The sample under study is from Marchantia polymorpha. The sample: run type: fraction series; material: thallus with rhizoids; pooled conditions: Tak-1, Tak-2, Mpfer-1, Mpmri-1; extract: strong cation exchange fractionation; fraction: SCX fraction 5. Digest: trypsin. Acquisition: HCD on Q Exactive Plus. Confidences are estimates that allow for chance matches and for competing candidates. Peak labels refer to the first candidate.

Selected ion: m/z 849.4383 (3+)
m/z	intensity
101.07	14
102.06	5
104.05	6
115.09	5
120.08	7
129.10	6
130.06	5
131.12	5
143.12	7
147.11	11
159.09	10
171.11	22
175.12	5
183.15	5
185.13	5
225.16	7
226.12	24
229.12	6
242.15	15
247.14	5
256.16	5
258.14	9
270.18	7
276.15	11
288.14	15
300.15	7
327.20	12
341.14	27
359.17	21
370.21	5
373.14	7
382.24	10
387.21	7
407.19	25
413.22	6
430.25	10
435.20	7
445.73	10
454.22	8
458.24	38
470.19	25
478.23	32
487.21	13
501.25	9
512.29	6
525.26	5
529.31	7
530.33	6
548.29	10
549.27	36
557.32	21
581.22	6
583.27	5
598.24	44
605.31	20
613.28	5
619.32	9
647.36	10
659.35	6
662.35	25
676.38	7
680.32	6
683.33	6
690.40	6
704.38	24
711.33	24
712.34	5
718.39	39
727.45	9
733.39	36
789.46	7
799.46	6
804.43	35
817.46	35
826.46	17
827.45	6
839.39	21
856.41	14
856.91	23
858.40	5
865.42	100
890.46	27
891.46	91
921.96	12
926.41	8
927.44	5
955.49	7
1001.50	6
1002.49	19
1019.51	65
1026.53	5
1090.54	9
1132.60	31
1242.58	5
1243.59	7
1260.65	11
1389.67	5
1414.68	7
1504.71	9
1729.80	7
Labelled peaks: imm Q at 101.07, imm E at 102.06, imm M at 104.05, imm F at 120.08, y1-H2O at 129.10, a2 at 143.12, y1 at 147.11, b2 at 171.11, int(AL) at 185.13, int(PQ) at 226.12, int(QL) at 242.15, int(VF) at 247.14, int(AAL) at 256.16, y2-H2O at 258.14, b3 at 270.18, y2 at 276.15, int(VGM) at 288.14, b4 at 327.20, int(PQD) at 341.14, int(AVGM) at 359.17, int(QLQ) at 370.21, int(QDE) at 373.14, int(VGMV) at 387.21, y3 at 407.19, a5 at 430.25, int(GMVF) at 435.20, b5 at 458.24, int(PQDE) at 470.19, y4 at 478.23, y10-H2O++ at 501.25, y5 at 549.27, int(PQDEQ) at 598.24, y6 at 662.35, a7 at 676.38, b7 at 704.38, int(PQDEQL) at 711.33, y7 at 733.39, a8 at 789.46, y8 at 804.43, b8 at 817.46, y16-H2O++ at 856.41, y16-NH3++ at 856.91, y16++ at 865.42, y9 at 891.46, y17++ at 921.96, y10-H2O at 1001.50, y10-NH3 at 1002.49, y10 at 1019.51, y11 at 1132.60, y12 at 1260.65
Candidate sequences:
* VAVGMVFLPQDEQLQSAALAAMEK	confident, 99%
Modified residues: none
Elemental formula: C112H184N28O35S2
Monoisotopic mass: 2545.2920 Da
Cleavages seen: 18 of 23
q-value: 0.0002
Protein match: glutamate synthase (ferredoxin) (AXG93_3217s1470, A0A176VWF3)
Organism: Marchantia polymorpha